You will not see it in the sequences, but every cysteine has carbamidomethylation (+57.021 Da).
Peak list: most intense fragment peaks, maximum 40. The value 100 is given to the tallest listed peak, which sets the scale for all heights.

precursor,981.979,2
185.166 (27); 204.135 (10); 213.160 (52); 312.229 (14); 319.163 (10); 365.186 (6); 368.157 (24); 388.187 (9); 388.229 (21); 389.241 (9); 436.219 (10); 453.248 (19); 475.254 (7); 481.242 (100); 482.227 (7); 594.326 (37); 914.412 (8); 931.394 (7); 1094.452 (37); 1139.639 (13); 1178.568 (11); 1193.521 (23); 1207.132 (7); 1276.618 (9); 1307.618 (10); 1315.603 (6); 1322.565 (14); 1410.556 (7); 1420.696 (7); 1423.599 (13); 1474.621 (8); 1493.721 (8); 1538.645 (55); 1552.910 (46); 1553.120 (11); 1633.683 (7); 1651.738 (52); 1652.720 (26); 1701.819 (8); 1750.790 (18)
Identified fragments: none made
Leading candidate: no reliable match
Neutral mass: 1961.943 Da

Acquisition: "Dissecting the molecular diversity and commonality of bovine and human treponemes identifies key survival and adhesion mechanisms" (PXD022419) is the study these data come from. The sample: organism: Treponema phagedenis; material: cell pellet. Digested with trypsin. Mass spectrometer: Q Exactive.